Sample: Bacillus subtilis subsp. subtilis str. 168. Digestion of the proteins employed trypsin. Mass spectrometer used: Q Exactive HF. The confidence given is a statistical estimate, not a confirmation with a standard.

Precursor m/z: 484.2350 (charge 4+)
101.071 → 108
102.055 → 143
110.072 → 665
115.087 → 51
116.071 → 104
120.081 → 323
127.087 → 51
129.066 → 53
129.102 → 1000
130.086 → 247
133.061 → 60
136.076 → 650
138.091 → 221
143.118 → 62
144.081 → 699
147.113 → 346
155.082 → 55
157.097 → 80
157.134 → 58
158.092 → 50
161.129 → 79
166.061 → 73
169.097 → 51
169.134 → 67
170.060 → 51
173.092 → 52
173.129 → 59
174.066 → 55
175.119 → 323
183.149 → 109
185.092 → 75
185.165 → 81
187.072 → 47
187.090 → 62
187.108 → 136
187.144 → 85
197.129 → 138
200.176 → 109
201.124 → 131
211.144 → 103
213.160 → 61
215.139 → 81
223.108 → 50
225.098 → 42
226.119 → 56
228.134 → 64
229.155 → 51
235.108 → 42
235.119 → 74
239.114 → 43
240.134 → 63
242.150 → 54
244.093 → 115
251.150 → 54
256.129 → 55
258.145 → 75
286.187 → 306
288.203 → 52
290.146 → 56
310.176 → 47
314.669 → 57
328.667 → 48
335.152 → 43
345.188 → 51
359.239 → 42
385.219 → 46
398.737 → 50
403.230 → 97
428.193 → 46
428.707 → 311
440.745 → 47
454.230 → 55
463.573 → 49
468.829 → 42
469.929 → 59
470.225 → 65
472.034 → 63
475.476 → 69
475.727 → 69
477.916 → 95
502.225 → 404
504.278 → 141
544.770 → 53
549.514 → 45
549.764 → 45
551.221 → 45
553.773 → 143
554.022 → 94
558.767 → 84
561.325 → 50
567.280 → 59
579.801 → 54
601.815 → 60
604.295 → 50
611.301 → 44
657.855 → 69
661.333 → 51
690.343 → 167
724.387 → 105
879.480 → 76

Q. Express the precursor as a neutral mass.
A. Multiplying (m/z − 1.00728) by 4 gives a neutral mass of 1932.911 Da.

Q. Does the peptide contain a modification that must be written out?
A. Yes. Modification entry: oxidation on M9.

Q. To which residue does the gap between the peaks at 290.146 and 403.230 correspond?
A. The gap amounts to 113.084; the matching residue is leucine or isoleucine (L/I) at residue mass 113.084.

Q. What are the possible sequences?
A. {"RGFGTHAEM[Oxidation]LQGETLDR": "very high, 99%"}

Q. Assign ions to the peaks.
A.
m/z 101.071: imm. Q
m/z 102.055: imm. E
m/z 110.072: imm. H
m/z 120.081: imm. F
m/z 158.092: y1-NH3
m/z 175.119: y1
m/z 290.146: y2
m/z 328.667: b6++
m/z 335.152: b9+++
m/z 385.219: y3-H2O
m/z 403.230: y3
m/z 428.707: b8++
m/z 502.225: b9++
m/z 504.278: y4
m/z 549.764: b10-H2O++
m/z 558.767: b10++
m/z 690.343: y6

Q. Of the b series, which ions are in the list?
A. b6, b8, b9 and b10.